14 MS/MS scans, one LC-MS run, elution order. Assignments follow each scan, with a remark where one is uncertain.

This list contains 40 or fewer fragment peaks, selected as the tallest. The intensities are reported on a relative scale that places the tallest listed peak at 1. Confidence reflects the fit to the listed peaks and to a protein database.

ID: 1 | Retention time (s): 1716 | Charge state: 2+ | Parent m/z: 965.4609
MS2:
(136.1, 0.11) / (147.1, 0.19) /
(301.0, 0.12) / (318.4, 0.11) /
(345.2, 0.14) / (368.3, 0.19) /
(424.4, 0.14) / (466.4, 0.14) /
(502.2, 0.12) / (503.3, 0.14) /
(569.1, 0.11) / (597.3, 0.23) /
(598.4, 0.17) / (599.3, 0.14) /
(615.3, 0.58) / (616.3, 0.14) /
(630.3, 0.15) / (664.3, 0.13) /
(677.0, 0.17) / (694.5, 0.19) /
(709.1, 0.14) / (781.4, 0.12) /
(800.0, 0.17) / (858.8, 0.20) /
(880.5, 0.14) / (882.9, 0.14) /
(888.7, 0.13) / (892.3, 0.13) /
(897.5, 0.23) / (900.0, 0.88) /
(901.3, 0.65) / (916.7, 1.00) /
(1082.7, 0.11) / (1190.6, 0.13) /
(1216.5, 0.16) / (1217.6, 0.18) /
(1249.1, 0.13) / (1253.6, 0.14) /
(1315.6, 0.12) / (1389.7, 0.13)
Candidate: RAS(ph)APNPDAGQAVPLSNGK, leaning
Neutral mass: 1928.907 Da
Fragment annotation: 916.7 p-H3PO4++; 615.3 y(6); 597.3 y(6)-H2O; 147.1 y(1); 1217.6 b(13)-H3PO4; 1216.5 b(12); 616.3 y(6) 13C; 1253.6 y(13); 892.3 b(18)++; 1315.6 b(13); 301.0 y(3)-NH3

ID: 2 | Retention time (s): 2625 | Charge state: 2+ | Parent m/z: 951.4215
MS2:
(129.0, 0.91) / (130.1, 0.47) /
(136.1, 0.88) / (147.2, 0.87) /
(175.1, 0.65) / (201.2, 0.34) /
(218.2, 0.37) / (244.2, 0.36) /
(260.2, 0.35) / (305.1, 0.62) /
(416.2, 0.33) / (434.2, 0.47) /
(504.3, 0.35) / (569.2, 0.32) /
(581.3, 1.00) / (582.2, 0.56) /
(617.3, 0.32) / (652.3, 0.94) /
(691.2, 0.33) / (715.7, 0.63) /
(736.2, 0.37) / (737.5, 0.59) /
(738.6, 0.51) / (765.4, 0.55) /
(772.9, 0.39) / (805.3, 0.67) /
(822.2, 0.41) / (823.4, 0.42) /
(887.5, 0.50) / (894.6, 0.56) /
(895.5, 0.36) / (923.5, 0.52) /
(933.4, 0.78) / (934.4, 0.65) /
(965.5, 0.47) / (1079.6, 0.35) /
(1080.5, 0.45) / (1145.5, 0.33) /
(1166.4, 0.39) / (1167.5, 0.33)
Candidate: YLC(triox)HGNSNAELAFESAK, fairly confident
PTMs: trioxidation on C3
Elemental formula: C80H120N22O30S
Calculated monoisotopic mass: 1900.8261 Da
Intensity explained: 39%
Neutral mass: 1900.828 Da
Fragment annotation: 581.3 y(5); 652.3 y(6); 147.2 y(1); 305.1 y(3); 894.6 y(8); 765.4 y(7); 434.2 y(4); 965.5 y(9); 823.4 b(7); 1166.4 y(11); 218.2 y(2); 736.2 b(6); 895.5 y(8) 13C; 1079.6 y(10); 1167.5 y(11) 13C

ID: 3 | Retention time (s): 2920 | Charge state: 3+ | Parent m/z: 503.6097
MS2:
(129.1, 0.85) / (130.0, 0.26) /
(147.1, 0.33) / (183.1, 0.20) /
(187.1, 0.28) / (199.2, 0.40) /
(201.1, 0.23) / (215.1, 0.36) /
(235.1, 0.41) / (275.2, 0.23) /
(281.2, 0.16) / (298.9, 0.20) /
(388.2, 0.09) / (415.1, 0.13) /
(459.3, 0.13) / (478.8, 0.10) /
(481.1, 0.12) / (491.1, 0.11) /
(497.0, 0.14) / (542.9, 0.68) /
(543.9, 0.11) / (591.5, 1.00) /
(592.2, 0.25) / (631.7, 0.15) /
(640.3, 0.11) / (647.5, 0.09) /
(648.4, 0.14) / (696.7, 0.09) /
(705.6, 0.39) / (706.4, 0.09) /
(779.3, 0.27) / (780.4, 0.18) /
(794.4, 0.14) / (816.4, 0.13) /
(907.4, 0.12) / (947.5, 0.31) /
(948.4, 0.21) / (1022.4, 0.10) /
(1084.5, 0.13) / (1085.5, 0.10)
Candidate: VDLPHMDIEALKK, confident
PTMs: none
Elemental formula: C67H113N17O20S
Calculated monoisotopic mass: 1507.8069 Da
Intensity explained: 55%
Neutral mass: 1507.807 Da
Fragment annotation: 591.5 y(10)++; 129.1 y(1)-H2O; 542.9 y(9)++; 705.6 y(12)++; 215.1 b(2); 147.1 y(1); 947.5 y(8); 187.1 a(2); 275.2 y(2); 948.4 y(8) 13C; 816.4 y(7); 1084.5 y(9); 459.3 y(4); 1085.5 y(9) 13C; 388.2 y(3)

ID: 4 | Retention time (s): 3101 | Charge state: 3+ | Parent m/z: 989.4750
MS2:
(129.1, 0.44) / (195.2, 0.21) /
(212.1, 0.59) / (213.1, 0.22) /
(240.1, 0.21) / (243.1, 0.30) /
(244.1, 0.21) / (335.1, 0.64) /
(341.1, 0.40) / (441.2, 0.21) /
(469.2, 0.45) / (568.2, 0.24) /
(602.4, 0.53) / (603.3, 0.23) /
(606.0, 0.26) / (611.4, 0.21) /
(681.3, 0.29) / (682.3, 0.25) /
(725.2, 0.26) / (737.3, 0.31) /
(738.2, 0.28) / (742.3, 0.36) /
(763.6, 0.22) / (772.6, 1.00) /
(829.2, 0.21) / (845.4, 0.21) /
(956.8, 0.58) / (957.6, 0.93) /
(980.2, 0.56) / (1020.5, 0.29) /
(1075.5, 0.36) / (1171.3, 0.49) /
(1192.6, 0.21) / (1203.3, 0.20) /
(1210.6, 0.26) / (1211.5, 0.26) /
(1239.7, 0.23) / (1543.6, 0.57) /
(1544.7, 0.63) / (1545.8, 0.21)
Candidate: LEGNDVNPENQVIPNEQTENEPAVSTK as its M+1 isotope, fairly confident
PTMs: none
Elemental formula: C123H197N35O50
Calculated monoisotopic mass: 2964.3949 Da
Intensity explained: 43%
Neutral mass: 2965.403 Da (M+1 peak)
Fragment annotation: 772.6 y(14)++; 335.1 y(3); 1544.7 y(14) 13C; 1543.6 y(14); 602.4 y(6); 129.1 y(1)-H2O; 1075.5 y(10); 742.3 b(7); 243.1 b(2); 725.2 b(7)-NH3; 1210.6 b(11); 606.0 b(11)++; 603.3 y(6) 13C; 829.2 y(15)++; 845.4 y(8)

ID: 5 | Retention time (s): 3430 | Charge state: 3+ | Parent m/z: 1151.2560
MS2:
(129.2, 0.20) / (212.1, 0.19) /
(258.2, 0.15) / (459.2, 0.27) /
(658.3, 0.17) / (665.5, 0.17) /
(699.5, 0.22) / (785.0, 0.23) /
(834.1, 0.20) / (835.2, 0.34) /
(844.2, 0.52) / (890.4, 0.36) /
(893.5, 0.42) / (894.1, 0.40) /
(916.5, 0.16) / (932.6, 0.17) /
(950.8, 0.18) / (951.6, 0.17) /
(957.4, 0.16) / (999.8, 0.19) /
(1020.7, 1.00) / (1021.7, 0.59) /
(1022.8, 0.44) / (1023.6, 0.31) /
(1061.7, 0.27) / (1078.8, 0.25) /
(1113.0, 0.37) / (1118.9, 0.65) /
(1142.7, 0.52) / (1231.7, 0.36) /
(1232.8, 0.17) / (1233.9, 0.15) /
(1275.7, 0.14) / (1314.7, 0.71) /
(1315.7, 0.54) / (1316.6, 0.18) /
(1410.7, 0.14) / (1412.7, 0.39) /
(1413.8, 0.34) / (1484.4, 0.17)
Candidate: KKPTPIQLNPNPEGTAVNGT(ph)PTAETNLEALQK, fairly confident
PTMs: phosphorylation on T20
Elemental formula: C146H244N41O53P
Calculated monoisotopic mass: 3450.7396 Da
Intensity explained: 53%
Neutral mass: 3450.746 Da
Fragment annotation: 1020.7 b(9) or b(20)-H3PO4++; 1314.7 y(12); 1118.9 p-H3PO4+++; 1315.7 y(12) 13C; 844.2 b(16)++; 893.5 b(17)++; 1231.7 b(11); 835.2 b(16)-H2O++; 459.2 y(4); 785.0 y(15)-H3PO4++; 699.5 y(13)-H3PO4++; 834.1 y(15)++; 129.2 b(2)++ or y(1)-H2O; 950.8 b(18)++; 1232.8 b(11) 13C; 665.5 b(6); 658.3 y(12)++; 916.5 y(8); 258.2 y(2)-NH3

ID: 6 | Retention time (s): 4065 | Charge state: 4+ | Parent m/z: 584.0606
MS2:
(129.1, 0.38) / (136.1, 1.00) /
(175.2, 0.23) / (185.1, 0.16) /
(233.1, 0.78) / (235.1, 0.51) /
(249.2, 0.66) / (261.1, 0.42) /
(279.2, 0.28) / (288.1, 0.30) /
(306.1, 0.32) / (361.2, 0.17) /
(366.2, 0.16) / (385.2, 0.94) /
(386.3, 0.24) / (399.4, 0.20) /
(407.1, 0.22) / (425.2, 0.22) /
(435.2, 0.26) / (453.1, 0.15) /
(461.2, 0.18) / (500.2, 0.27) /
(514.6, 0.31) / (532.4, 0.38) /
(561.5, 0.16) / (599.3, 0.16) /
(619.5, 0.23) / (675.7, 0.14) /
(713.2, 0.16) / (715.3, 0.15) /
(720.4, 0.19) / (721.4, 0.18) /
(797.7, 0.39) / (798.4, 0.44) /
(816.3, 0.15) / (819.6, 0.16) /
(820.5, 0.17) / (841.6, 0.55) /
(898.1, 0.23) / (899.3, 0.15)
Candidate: LYPYLSPFLHDSGKNVDPLR as its M+2 isotope, confident
PTMs: none
Elemental formula: C109H163N27O30
Calculated monoisotopic mass: 2330.2059 Da
Intensity explained: 51%
Neutral mass: 2332.213 Da (M+2 peak)
Fragment annotation: 136.1 immonium Y; 385.2 y(3); 249.2 a(2); 841.6 y(7) or y(15)++; 798.4 y(14)++; 532.4 y(14)+++; 288.1 y(2); 500.2 y(4); 386.3 y(3) 13C; 898.1 y(16)++; 175.2 y(1); 619.5 y(11)++; 713.2 y(6); 599.3 y(5); 561.5 y(15)+++; 816.3 b(7)-H2O; 675.7 y(12)++

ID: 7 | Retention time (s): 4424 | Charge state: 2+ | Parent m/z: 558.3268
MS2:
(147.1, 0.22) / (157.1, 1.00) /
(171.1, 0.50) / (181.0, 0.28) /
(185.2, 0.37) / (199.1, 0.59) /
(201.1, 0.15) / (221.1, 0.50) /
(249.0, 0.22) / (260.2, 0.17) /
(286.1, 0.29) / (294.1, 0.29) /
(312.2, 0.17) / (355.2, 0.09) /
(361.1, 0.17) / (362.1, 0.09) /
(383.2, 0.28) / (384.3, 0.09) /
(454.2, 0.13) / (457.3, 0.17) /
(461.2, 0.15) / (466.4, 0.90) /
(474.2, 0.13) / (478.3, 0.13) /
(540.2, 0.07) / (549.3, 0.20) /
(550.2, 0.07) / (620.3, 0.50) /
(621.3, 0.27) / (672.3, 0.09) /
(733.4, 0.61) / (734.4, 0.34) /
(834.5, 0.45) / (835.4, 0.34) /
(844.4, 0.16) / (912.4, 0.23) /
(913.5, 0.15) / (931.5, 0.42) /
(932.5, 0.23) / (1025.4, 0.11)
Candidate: AIPTIAAW(diox)IK, fairly confident
PTMs: dioxidation on W8
Elemental formula: C53H86N12O14
Calculated monoisotopic mass: 1114.6386 Da
Intensity explained: 56%
Neutral mass: 1114.639 Da
Fragment annotation: 157.1 a(2); 466.4 y(8)++; 733.4 y(6); 620.3 y(5); 834.5 y(7); 931.5 y(8); 185.2 b(2); 734.4 y(6) 13C; 383.2 b(4); 621.3 y(5) 13C; 932.5 y(8) 13C; 147.1 y(1); 457.3 y(8)-H2O++; 260.2 y(2); 461.2 y(3)-NH3; 478.3 y(3); 384.3 b(4) 13C; 355.2 a(4)

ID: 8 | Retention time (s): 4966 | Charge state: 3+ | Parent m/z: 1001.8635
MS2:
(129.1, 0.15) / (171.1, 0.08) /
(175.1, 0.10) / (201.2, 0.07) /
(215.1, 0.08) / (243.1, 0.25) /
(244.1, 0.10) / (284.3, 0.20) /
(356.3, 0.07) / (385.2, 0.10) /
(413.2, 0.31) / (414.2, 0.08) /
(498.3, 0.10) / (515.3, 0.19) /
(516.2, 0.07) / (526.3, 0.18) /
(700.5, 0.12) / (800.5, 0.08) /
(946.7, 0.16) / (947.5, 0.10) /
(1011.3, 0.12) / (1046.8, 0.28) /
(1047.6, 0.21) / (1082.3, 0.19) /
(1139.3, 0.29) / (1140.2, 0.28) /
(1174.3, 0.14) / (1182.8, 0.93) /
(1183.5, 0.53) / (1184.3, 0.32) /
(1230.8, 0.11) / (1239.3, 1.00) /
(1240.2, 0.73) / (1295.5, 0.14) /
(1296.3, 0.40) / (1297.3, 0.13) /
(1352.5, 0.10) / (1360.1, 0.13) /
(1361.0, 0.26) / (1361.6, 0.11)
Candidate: GLIEIISNAAEYESIPIRHHEDNLLR as its M+1 isotope, confident
PTMs: none
Elemental formula: C132H212N38O42
Calculated monoisotopic mass: 3001.5621 Da
Intensity explained: 55%
Neutral mass: 3002.569 Da (M+1 peak)
Fragment annotation: 1239.3 y(21)++; 1182.8 y(20)++; 413.2 b(4); 1139.3 y(19)++; 1046.8 y(17)++; 284.3 b(3); 1082.3 y(18)++; 515.3 y(4); 526.3 b(5); 946.7 y(15)++; 1295.5 y(22)++; 1360.1 y(23)++; 700.5 y(11)++; 1011.3 y(16)++; 385.2 a(4); 498.3 y(4)-NH3 or a(5); 175.1 y(1); 171.1 b(2); 414.2 b(4) 13C; 800.5 y(13)++; 201.2 y(3)++; 516.2 y(4) 13C

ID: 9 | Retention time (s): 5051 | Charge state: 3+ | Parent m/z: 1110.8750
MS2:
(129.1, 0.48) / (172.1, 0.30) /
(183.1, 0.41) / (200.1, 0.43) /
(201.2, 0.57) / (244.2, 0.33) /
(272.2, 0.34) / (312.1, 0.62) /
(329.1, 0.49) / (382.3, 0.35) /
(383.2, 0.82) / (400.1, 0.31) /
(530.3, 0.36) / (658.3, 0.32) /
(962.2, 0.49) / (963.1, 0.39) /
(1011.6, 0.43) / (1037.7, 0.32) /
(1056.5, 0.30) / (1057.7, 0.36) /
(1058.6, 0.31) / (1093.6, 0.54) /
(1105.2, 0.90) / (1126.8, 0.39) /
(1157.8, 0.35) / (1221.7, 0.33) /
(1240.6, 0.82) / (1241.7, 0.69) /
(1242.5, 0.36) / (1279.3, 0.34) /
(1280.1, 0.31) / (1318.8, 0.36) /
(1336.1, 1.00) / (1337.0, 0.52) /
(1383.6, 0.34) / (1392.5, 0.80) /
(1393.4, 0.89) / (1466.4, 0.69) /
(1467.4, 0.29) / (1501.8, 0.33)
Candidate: QAEAFLNN(deam)QEYVLAHTEMPNNLEAAEAAIK, doubtful; or QAEAFLNNQEYVLAHTEMPN(deam)NLEAAEAAIK, doubtful; or QAEAFLNNQEYVLAHTEMPNN(deam)LEAAEAAIK, doubtful; or QAEAFLNNQEYVLAHTEMPNNLEAAEAAIK as its M+1 isotope, doubtful
Neutral mass: 3329.603 Da
Fragment annotation, assuming the first: 1336.1 y(24)++; 1105.2 p-H2O+++; 1240.6 y(12); 1466.4 y(26)++; 1241.7 y(12) 13C; 329.1 b(3); 962.2 y(18)++; 129.1 y(1)-H2O; 1011.6 y(19)++; 200.1 b(2); 1157.8 y(21)++; 1279.3 y(23)++; 1221.7 y(22)++; 1501.8 y(27)++; 400.1 b(4); 172.1 a(2)

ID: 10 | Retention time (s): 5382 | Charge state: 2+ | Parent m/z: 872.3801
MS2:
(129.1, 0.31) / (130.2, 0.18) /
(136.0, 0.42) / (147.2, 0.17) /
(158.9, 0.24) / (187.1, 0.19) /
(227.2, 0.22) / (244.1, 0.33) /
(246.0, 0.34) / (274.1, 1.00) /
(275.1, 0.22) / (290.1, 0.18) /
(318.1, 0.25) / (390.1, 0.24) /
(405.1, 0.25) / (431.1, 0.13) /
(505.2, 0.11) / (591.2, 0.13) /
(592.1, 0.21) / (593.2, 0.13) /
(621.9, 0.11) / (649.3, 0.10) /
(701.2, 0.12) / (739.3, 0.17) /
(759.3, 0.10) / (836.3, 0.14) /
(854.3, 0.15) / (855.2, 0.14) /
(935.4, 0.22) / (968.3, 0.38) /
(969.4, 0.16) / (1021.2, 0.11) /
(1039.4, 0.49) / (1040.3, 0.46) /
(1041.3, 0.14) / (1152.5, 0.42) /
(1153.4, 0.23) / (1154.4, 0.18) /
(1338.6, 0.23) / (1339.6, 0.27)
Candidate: SWMWLANDFSDGDAK as its M+1 isotope, confident
PTMs: none
Elemental formula: C78H107N19O25S
Calculated monoisotopic mass: 1741.7406 Da
Intensity explained: 56%
Neutral mass: 1742.746 Da (M+1 peak)
Fragment annotation: 274.1 b(2); 1039.4 y(10); 1152.5 y(11); 968.3 y(9); 246.0 a(2); 129.1 y(1)-H2O; 405.1 b(3); 390.1 y(4); 158.9 immonium W; 1153.4 y(11) 13C; 1338.6 y(12); 592.1 y(6); 147.2 y(1); 739.3 y(7); 969.4 y(9) 13C; 854.3 y(8); 836.3 y(8)-H2O; 591.2 b(4); 505.2 y(5)

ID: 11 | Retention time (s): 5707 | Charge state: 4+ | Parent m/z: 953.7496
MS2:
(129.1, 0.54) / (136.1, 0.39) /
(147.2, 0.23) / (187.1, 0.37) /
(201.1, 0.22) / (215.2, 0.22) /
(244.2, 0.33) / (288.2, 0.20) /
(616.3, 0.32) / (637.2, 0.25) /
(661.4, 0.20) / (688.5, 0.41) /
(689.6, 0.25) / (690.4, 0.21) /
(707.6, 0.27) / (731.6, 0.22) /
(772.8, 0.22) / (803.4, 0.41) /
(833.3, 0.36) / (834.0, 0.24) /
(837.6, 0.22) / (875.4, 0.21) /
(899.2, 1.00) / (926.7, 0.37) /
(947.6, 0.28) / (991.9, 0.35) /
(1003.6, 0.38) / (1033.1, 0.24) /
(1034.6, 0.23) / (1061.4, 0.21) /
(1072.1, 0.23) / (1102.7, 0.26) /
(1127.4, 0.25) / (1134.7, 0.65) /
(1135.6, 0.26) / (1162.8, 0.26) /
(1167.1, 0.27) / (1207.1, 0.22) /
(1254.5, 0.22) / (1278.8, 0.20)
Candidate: TIGAKPVAHIDQFTADMLASAELAEEVSLN(deam)GSGKLVK, confident
PTMs: deamidation on N30
Elemental formula: C167H275N43O56S
Calculated monoisotopic mass: 3810.9714 Da
Intensity explained: 56%
Neutral mass: 3810.969 Da
Fragment annotation: 899.2 b(17)++; 1134.7 b(22)++; 129.1 y(1)-H2O; 803.4 y(8); 688.5 y(7); 1003.6 y(10); 187.1 a(2); 833.3 b(16)++; 244.2 a(3); 616.3 b(12)++ or y(12)++; 1167.1 y(23)++; 1102.7 y(11); 1034.6 b(20)++; 147.2 y(1); 837.6 y(16)++; 215.2 b(2); 875.4 b(9); 1061.4 b(31)+++ or b(21)-H2O++; 661.4 b(19)+++

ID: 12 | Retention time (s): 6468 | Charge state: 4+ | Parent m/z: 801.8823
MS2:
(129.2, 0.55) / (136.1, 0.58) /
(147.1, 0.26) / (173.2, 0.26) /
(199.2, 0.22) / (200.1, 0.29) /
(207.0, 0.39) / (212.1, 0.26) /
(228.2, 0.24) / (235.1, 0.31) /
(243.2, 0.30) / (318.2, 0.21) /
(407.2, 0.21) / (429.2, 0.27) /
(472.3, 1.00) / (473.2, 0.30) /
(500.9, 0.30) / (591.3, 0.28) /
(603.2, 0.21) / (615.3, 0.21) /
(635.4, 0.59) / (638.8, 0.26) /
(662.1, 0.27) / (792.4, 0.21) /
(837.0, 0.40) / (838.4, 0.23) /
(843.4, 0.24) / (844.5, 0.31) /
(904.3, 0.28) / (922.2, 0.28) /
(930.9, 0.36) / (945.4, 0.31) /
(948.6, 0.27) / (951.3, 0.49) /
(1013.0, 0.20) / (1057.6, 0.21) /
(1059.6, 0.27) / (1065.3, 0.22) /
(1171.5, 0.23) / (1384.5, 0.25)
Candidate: AYAGDIANQVASDAVQVFGGNGFNSDYPVEK as its M+1 isotope, leaning; or AYAGDIANQVASDAVQVFGGN(deam)GFNSDYPVEK, doubtful
A deamidated peptide is hard to tell from a heavier isotope of the unmodified one.
Neutral mass: 3203.500 Da (M+1 peak)
Fragment annotation, assuming the first: 472.3 y(4); 635.4 y(5); 136.1 immonium Y; 129.2 y(1)-H2O; 951.3 y(8); 837.0 b(17)++ or y(7); 207.0 a(2); 235.1 b(2); 473.2 y(4) 13C; 904.3 b(9); 591.3 b(6); 662.1 b(7); 638.8 b(13)++; 147.1 y(1); 1065.3 y(20)++; 318.2 y(5)++; 1013.0 y(19)-H2O++

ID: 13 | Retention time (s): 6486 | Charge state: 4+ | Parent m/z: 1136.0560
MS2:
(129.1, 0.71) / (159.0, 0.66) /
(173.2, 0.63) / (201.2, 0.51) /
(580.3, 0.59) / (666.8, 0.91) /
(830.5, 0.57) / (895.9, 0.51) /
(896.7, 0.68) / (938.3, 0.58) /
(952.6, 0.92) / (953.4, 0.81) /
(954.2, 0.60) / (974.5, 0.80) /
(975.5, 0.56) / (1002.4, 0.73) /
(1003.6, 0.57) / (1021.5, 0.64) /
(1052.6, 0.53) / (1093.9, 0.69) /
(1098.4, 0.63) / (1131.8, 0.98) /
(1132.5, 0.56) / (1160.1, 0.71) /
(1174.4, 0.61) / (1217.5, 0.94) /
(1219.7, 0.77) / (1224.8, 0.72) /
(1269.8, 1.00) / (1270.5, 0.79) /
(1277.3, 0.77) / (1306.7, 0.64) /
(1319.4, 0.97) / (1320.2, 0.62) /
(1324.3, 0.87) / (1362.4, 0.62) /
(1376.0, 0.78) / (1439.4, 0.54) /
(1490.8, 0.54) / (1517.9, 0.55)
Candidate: SLASVIAHEISHSWTGNLVTNETWENFWLNEGHTVYLER as its M+1 isotope, fairly confident
PTMs: none
Elemental formula: C205H299N55O63
Calculated monoisotopic mass: 4539.1884 Da
Intensity explained: 49%
Neutral mass: 4540.195 Da (M+1 peak)
Fragment annotation: 1269.8 y(20)++; 1319.4 y(21)++; 1217.5 y(10); 952.6 b(18)++; 666.8 b(13)++; 974.5 y(8); 1376.0 y(22)++; 1002.4 b(19)++; 1224.8 b(23)++; 159.0 immonium W; 1021.5 b(10); 173.2 a(2); 1174.4 b(22)++; 580.3 y(4); 975.5 y(8) 13C; 1439.4 b(26)++; 1052.6 b(20)++; 201.2 b(2); 895.9 b(17)++

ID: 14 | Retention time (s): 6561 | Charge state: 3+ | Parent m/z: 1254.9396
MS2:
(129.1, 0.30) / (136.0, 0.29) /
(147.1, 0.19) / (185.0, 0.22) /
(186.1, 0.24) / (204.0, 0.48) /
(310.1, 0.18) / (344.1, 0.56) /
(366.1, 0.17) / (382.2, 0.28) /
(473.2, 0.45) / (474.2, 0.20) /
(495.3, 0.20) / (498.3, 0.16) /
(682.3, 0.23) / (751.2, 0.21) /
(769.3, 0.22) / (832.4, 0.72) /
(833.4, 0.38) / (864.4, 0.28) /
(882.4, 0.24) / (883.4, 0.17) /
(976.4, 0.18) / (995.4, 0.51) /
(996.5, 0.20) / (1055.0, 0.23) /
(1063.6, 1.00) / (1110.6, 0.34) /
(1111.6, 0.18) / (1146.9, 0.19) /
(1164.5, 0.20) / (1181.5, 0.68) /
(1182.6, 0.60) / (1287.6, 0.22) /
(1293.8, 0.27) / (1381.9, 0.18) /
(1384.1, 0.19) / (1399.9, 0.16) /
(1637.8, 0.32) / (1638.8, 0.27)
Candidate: HLDSSAASIIDAPMDIPGLNLSQQEYYPYVYYK as its M+1 isotope, leaning; or HLDSSAASIIDAPMDIPGLN(deam)LSQQEYYPYVYYK, doubtful
A deamidated peptide is hard to tell from a heavier isotope of the unmodified one.
Neutral mass: 3761.797 Da (M+1 peak)
Fragment annotation, assuming the first: 832.4 y(6); 1181.5 b(12); 1182.6 b(12) 13C; 995.4 y(7); 473.2 y(3); 833.4 y(6) 13C; 1637.8 b(16); 129.1 y(1)-H2O; 136.0 immonium Y; 864.4 b(9)-H2O; 1293.8 b(25)-H2O++; 1638.8 b(16) 13C; 882.4 b(9); 682.3 b(7); 1287.6 y(9); 769.3 b(8); 751.2 b(8)-H2O; 996.5 y(7) 13C; 474.2 y(3) 13C; 147.1 y(1); 1384.1 y(23)++ or b(26)++; 310.1 y(2); 366.1 b(3); 883.4 b(9) 13C; 498.3 b(10)++ or y(7)++

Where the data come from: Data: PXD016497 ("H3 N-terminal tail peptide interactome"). Sampled organism(s): Xenopus laevis. Recorded for this sample: material: egg extract; extract: biotinylated H3.3 N-terminal tail peptide pull-down, streptavidin beads. The proteins were cleaved with trypsin. The instrument was Orbitrap Fusion, and the fragmentation method was HCD. Fragment tolerance: 0.5 m/z.